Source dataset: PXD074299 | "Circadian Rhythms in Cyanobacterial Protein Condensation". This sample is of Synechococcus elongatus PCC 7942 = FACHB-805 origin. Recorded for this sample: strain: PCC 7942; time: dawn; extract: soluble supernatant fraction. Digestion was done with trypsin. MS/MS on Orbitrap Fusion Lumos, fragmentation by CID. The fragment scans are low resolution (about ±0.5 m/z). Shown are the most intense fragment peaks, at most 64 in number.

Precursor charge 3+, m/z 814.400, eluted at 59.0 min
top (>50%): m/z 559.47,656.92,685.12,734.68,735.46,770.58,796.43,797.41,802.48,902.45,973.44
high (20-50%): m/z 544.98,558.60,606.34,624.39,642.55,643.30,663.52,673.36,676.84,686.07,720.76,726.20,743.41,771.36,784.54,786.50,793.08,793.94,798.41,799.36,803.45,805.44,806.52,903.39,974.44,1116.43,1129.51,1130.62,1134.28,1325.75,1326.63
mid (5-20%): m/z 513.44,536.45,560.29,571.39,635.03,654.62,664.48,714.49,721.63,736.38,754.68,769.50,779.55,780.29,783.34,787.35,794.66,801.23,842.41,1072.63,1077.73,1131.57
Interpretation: [TMT6plex]-VC[Carbamidomethyl]HTN[Deamidated]NC[Carbamidomethyl]PVGVATQQEQLR
Estimated confidence: 0.65
Not ruled out: [TMT6plex]-VC[Carbamidomethyl]HTNN[Deamidated]C[Carbamidomethyl]PVGVATQQEQLR (confidence 0.30)
These differ only in where the modification sits.
Neutral mass: 2440.178 Da
Matched peaks for the leading candidate:
ion	m/z
b7^2+	558.60
b9^2+	656.92
y12^2+	663.52
y5	673.36
b10^2+	685.12
b11^2+	734.68
y13^2+	743.41
b12^2+	770.58
y6-H2O	783.34
y6	801.23
b5	842.41
y7	902.45
y7 isotope	903.39
y8	973.44
y8 isotope	974.44
y9	1072.63
b17^2+	1077.73
b7	1116.43
y10	1129.51
y10 isotope	1130.62
b18^2+	1134.28
y12	1325.75
y12 isotope	1326.63